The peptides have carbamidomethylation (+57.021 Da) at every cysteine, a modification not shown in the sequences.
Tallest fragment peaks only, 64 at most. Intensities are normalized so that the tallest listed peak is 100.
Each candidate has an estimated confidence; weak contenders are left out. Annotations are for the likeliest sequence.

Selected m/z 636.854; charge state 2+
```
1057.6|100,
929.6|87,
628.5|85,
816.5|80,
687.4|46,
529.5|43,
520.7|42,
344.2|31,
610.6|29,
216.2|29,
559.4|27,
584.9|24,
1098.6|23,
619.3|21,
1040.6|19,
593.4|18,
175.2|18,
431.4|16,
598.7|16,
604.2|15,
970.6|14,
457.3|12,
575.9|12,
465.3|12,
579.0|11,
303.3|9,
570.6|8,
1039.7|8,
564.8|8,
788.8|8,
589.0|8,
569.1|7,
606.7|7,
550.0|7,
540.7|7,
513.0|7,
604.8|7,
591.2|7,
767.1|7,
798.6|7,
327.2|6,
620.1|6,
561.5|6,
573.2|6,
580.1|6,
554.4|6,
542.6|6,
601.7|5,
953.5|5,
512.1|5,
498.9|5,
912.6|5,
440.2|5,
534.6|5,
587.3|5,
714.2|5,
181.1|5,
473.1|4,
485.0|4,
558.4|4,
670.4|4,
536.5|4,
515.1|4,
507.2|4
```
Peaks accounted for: y1 175.2; y2 303.3; y3 431.4; y4 559.4; y5 687.4; y6 816.5; y7 929.6; y7 2+ 465.3; y8 1057.6; y8 2+ 529.5; y9 2+ 593.4; b2 216.2; b3 344.2; b4 457.3; b8 970.6; b9 1098.6; y5-NH3 670.4; y6-H2O 798.6; y7-NH3 912.6; y8-H2O 1039.7; y8-NH3 1040.6; b3-NH3 327.2; b4-NH3 440.2; b8-NH3 953.5; a5 558.4
Likeliest peptide: SQQLEQKQKR - 99%
Modified residues: none; Formula: C52H93N19O18; Calculated mass: 1271.6946 Da; Backbone bonds with an ion: 9 of 9; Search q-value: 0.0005; Source protein: MAP7 domain-containing protein 2 isoform X1 (MAP7D2, A0ABM5FYB8); Organism: Pogona vitticeps; Stretches of unproven order: none

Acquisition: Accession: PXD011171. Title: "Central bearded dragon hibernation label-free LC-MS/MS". Material from Pogona vitticeps was analysed. Digestion protease: trypsin. The spectra were recorded on Orbitrap Fusion Lumos. Fragment m/z values are accurate only to about 0.5.